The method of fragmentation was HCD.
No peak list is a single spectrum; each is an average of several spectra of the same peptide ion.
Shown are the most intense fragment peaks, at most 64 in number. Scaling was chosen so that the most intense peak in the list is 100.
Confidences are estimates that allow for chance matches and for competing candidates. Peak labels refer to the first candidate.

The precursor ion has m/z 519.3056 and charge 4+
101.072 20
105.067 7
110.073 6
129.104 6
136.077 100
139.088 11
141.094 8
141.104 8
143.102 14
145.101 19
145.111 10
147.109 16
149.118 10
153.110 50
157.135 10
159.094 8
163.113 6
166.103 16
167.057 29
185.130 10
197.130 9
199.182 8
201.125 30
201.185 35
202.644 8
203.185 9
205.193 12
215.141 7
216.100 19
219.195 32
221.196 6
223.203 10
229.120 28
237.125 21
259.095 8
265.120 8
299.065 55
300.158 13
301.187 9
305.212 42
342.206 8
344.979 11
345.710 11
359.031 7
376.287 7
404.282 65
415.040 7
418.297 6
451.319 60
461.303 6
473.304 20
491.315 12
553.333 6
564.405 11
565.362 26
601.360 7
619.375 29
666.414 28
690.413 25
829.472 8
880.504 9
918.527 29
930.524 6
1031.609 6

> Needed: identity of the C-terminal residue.
Lysine (K).

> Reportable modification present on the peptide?
Yes, it carries an iTRAQ 8-plex tag on the N-terminus and an iTRAQ 8-plex tag on K13.

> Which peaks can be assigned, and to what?
101.072 -> Q immonium, 136.077 -> Y immonium, 300.158 -> internal ALD, 305.212 -> cleaved tag, 342.206 -> internal LDI, 376.287 -> a1, 404.282 -> b1, 451.319 -> y1, 473.304 -> b2-H2O, 491.315 -> b2, 565.362 -> y2, 601.360 -> b3-H2O, 619.375 -> b3, 666.414 -> y3, 690.413 -> b4, 829.472 -> y4, 918.527 -> b6, 930.524 -> y5, 1031.609 -> b7

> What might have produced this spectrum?
[iTRAQ8plex]-VSQALDILTYTNK[iTRAQ8plex] [firm, 99%]

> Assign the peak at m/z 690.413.
The peak at m/z 690.413 comes from b4, that is, the first 4 residues (VSQA), charge 1+.